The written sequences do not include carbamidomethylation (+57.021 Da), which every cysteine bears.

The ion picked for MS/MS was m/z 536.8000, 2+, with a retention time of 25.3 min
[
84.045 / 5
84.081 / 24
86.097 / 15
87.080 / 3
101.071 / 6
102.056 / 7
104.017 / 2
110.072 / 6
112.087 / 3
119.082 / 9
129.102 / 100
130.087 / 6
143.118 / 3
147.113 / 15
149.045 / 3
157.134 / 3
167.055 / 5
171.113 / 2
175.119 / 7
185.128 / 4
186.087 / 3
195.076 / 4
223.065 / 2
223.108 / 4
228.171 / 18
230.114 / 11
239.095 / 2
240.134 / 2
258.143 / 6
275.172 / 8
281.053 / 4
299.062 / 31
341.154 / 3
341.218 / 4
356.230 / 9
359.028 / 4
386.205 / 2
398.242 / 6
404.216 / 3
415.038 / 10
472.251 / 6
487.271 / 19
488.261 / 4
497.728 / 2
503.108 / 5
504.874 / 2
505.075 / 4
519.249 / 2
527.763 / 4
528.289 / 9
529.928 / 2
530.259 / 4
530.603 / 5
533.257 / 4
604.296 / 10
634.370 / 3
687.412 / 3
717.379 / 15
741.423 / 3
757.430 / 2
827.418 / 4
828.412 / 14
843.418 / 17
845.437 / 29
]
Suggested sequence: VKQLAEEQK (90%)
Elemental formula: C46H81N13O16
Share of listed intensity explained: 61%
Bond coverage: 8 of 8
Taxon: Homo sapiens
Peaks accounted for:
[
84.045 / 5 <Imm-E-H2O>
84.081 / 24 <Imm-K-NH3>
86.097 / 15 <Imm-L/I>
87.080 / 3 <n/a>
101.071 / 6 <Imm-Q>
102.056 / 7 <Imm-E>
104.017 / 2 <n/a>
110.072 / 6 <n/a>
112.087 / 3 <n/a>
119.082 / 9 <n/a>
129.102 / 100 <y1-H2O>
130.087 / 6 <y1-NH3>
143.118 / 3 <n/a>
147.113 / 15 <y1>
149.045 / 3 <n/a>
157.134 / 3 <n/a>
167.055 / 5 <n/a>
171.113 / 2 <n/a>
175.119 / 7 <n/a>
185.128 / 4 <n/a>
186.087 / 3 <n/a>
195.076 / 4 <n/a>
223.065 / 2 <n/a>
223.108 / 4 <n/a>
228.171 / 18 <b2>
230.114 / 11 <n/a>
239.095 / 2 <n/a>
240.134 / 2 <n/a>
258.143 / 6 <y2-NH3>
275.172 / 8 <y2>
281.053 / 4 <n/a>
299.062 / 31 <n/a>
341.154 / 3 <n/a>
341.218 / 4 <n/a>
356.230 / 9 <b3>
359.028 / 4 <n/a>
386.205 / 2 <y3-H2O>
398.242 / 6 <n/a>
404.216 / 3 <y3>
415.038 / 10 <n/a>
472.251 / 6 <n/a>
487.271 / 19 <y8 2+>
488.261 / 4 <n/a>
497.728 / 2 <n/a>
503.108 / 5 <n/a>
504.874 / 2 <n/a>
505.075 / 4 <n/a>
519.249 / 2 <n/a>
527.763 / 4 <n/a>
528.289 / 9 <prec-NH3 2+>
529.928 / 2 <n/a>
530.259 / 4 <n/a>
530.603 / 5 <n/a>
533.257 / 4 <y4>
604.296 / 10 <y5>
634.370 / 3 <n/a>
687.412 / 3 <n/a>
717.379 / 15 <y6>
741.423 / 3 <n/a>
757.430 / 2 <n/a>
827.418 / 4 <n/a>
828.412 / 14 <y7-NH3>
843.418 / 17 <n/a>
845.437 / 29 <y7>
]

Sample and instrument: Sample from Homo sapiens. The sample: material: glioblastoma cell line cells. The data were collected using HCD fragmentation.